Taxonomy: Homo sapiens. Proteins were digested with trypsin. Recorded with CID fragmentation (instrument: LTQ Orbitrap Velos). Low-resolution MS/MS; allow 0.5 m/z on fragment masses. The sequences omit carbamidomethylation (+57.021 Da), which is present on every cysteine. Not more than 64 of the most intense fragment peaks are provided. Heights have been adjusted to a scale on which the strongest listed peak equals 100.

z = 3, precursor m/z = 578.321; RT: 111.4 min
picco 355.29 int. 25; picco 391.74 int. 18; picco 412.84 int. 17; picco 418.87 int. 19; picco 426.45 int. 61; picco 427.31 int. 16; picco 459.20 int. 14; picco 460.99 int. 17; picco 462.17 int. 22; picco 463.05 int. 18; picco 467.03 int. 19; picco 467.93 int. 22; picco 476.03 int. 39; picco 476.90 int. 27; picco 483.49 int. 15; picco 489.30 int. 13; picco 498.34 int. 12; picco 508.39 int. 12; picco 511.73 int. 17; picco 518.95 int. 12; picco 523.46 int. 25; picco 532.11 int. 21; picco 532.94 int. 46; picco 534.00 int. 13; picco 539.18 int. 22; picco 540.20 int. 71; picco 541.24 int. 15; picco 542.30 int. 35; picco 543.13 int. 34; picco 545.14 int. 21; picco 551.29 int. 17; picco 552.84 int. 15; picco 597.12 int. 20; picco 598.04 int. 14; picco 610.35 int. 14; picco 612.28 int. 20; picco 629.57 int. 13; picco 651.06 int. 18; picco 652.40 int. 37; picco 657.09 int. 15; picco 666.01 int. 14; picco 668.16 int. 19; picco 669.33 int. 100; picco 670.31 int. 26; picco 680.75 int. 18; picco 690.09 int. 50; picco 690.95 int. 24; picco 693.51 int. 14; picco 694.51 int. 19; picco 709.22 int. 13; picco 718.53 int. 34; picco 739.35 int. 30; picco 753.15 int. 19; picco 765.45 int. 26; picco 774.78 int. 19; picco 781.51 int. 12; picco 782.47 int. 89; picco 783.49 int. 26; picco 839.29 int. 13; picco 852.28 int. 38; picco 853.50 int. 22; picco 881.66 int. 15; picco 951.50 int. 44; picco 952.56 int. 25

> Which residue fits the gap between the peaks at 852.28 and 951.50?
Delta = 99.22; match: valine (V) (residue mass 99.07).

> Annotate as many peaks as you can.
355.29 -> y3+, 391.74 -> y7++, 426.45 -> y4+, 427.31 -> y4+ isotope, 476.03 -> b8++, 532.94 -> b9++, 540.20 -> y5+, 541.24 -> y5+ isotope, 610.35 -> b5+, 669.33 -> y6+, 670.31 -> y6+ isotope, 690.09 -> b12++, 718.53 -> b13++, 739.35 -> b6+, 782.47 -> y7+, 783.49 -> y7+ isotope, 852.28 -> b7+, 951.50 -> b8+, 952.56 -> b8+ isotope

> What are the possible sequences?
- SNR(+10)LEELVLENAGLR(+10), very strong, 99%

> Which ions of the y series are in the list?
y3, y4, y5, y6 and y7.

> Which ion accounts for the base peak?
The m/z 669.33 peak is y6+, meaning the last 6 residues (ENAGLR), charge 1+.

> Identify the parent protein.
F-actin-uncapping protein LRRC16A (CARMIL1, Q5VZK9), residues 245 to 259.